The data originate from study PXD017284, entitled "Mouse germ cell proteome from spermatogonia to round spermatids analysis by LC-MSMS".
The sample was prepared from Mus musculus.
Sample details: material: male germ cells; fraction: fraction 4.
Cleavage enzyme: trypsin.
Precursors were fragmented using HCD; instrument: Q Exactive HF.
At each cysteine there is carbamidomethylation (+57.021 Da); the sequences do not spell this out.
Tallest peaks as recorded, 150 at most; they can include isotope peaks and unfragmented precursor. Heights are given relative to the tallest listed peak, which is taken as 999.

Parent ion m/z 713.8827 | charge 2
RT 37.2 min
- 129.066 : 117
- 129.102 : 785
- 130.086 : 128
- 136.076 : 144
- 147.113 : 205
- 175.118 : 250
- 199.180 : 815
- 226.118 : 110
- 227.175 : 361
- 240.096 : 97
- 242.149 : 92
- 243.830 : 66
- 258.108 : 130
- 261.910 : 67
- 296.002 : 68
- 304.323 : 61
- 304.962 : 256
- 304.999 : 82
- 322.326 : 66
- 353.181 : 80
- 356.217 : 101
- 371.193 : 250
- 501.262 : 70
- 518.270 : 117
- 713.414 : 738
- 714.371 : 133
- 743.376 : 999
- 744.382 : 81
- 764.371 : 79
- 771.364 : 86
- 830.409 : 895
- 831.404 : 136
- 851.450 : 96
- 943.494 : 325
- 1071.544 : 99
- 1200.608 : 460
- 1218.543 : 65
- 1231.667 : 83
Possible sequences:
#1 IIEQLSPQAASNR (99%)
Modified residues: none | Molecular formula: C60H103N19O21 | Cleavages seen: 7 of 12 | From protein: DNA excision repair protein ERCC-6 (Ercc6, F8VPZ5) | Residues: 153-165 | Taxon: Mus musculus | Order not shown by the fragments: P7-Q8, A9-N12
Annotated peaks:
175.12: y1
199.18: a2
226.12: int. PQ
227.18: b2
240.10: int. EQ-H2O
242.15: int. QL
258.11: int. EQ
353.18: int. IEQ-H2O
356.22: b3
371.19: int. IEQ
518.27: y5
743.38: y7
744.38: y7 M+1
830.41: y8
943.49: y9
1071.54: y10